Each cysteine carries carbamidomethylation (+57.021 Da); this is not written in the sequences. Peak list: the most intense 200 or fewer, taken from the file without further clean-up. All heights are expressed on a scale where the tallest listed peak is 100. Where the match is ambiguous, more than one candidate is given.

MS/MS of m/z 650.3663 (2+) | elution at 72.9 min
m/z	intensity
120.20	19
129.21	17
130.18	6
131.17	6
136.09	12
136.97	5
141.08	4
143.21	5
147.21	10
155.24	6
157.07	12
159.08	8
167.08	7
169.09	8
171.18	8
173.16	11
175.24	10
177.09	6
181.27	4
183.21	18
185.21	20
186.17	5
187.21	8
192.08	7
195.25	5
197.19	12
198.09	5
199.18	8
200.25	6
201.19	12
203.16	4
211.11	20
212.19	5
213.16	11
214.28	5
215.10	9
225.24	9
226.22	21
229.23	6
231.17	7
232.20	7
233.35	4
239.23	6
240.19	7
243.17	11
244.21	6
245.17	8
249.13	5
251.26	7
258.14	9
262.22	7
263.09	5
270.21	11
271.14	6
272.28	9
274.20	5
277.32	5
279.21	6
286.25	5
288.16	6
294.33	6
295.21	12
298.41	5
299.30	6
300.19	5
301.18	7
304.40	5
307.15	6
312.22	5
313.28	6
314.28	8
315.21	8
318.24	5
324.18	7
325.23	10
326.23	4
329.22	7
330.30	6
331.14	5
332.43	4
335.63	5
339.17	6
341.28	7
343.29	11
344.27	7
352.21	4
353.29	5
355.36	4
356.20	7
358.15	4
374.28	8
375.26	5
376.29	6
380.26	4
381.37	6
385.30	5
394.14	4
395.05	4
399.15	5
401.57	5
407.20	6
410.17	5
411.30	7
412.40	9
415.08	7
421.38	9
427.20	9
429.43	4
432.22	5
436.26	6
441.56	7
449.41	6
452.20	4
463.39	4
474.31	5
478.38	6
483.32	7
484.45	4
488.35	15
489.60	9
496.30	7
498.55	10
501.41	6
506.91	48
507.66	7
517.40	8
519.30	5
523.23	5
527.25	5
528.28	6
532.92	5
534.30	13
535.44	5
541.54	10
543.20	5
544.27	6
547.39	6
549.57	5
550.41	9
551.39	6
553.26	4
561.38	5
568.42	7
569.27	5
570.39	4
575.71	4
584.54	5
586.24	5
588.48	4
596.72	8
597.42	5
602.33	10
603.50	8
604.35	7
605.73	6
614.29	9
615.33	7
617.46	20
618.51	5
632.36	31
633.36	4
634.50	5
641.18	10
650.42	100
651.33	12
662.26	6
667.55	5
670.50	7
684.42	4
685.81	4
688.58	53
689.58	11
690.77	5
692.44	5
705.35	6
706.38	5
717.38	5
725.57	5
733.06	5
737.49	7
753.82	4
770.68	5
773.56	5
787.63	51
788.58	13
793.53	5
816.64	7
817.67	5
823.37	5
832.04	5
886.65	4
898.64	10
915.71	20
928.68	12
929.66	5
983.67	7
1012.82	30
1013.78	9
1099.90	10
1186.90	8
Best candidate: LSSPQVAEILSR (0.99)
Calculated mass: 1298.7194 Da
Intensity explained: 19%
Bonds covered: 8 of 11
Protein match: First mannosyl transferase (DR_A0040, Q9RZB4)
Protein positions: 252-263
Species: Deinococcus radiodurans
Peak assignments:
688.58	y6
787.63	y7
506.91	y9²⁺
1012.82	y9
915.71	y8
617.46	y5
183.21	b2-H2O
788.58	y7 M+1
201.19	b2
689.58	y6 M+1
175.24	y1
1013.78	y9 M+1
262.22	y2
385.30	b4
618.51	y5 M+1

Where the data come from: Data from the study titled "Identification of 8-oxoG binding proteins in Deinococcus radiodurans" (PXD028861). Species sampled: Deinococcus radiodurans R1 = ATCC 13939 = DSM 20539. Lysates were pulled down with biotinylated 8-oxoG or unmodified 24-mer RNA on streptavidin beads and eluted with high salt. The eluate was run briefly into SDS-PAGE and digested with trypsin in-gel. LC-MS/MS on Orbitrap, with Sequest HT spectral counting. Sample details: strain: R1 (ATCC 13939); material: whole-cell lysate; genotype: wild type; treatment: 8-oxoG-modified RNA bait; medium: TGY; time: harvested at OD600 0.8; extract: RNA affinity pull-down eluate. Digest: trypsin. Fragmentation by HCD. Expect fragment mass errors of up to 0.5 m/z.